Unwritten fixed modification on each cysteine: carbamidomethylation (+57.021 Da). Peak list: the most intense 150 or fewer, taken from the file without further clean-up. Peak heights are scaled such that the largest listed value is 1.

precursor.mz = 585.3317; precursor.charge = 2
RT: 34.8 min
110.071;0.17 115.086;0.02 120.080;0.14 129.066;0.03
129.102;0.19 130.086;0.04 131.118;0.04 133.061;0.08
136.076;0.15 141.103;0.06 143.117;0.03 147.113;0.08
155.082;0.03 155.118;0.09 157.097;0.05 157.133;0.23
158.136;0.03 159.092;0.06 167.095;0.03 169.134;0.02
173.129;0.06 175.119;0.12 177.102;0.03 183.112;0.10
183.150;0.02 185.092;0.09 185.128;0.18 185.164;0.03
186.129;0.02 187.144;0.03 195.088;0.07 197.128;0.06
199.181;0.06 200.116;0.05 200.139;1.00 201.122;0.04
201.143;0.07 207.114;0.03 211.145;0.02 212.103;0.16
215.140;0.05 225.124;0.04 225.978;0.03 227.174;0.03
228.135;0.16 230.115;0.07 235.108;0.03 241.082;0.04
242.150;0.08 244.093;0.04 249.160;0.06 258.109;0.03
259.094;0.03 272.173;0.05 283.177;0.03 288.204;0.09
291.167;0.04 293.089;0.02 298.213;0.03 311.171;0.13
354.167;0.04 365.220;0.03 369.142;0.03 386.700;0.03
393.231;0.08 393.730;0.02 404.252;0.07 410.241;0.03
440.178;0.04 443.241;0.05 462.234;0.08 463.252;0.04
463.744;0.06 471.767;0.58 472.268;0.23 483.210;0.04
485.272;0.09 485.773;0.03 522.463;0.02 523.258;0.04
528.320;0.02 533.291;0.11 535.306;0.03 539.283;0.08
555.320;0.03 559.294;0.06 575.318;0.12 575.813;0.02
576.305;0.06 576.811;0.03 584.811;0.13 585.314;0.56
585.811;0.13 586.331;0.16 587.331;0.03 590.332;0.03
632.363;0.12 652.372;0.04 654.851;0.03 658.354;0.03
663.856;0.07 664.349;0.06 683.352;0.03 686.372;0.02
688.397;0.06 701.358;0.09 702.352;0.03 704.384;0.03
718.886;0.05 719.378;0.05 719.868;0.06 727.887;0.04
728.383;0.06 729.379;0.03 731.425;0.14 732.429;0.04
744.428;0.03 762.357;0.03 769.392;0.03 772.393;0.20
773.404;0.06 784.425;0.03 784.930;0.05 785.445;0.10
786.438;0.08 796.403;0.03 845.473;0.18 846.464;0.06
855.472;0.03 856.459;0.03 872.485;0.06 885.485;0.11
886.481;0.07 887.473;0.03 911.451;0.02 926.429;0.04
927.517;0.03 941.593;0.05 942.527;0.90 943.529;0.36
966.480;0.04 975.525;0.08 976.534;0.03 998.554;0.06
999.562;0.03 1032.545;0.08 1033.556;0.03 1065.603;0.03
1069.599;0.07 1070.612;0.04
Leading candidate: NIPNVVEIGSK (confidence 99%)
Modifications: none
Elemental formula: C51H88N14O17
Cleavages seen: 8 of 10
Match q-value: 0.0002
Precursor neutral mass: 1168.649 Da
Order not fixed by the main ion series: N1-I2, G9-S10
Ion assignments: 129.10 y1-H2O, 130.09 y1-NH3, 147.11 y1, 200.14 a2, 201.14 a2 isotope, 228.14 b2, 291.17 y3, 311.17 PNV internal, 404.25 y4, 410.24 PNVV internal, 463.25 y9-NH3++, 471.77 y9++, 472.27 y9++ isotope, 533.29 y5, 539.28 PNVVE internal, 632.36 y6, 652.37 PNVVEI internal, 731.43 y7, 732.43 y7 isotope, 845.47 y8, 942.53 y9, 943.53 y9 isotope

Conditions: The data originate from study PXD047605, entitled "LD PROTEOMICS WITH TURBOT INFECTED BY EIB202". Sample species: Scophthalmus maximus. Recorded for this sample: material: liver lipid droplets; time: 48 hours post-injection; treatment: PBS injection (control). Enzymatic digestion was performed using trypsin. The fragmentation method was HCD, and the measurements were made on Q Exactive HF.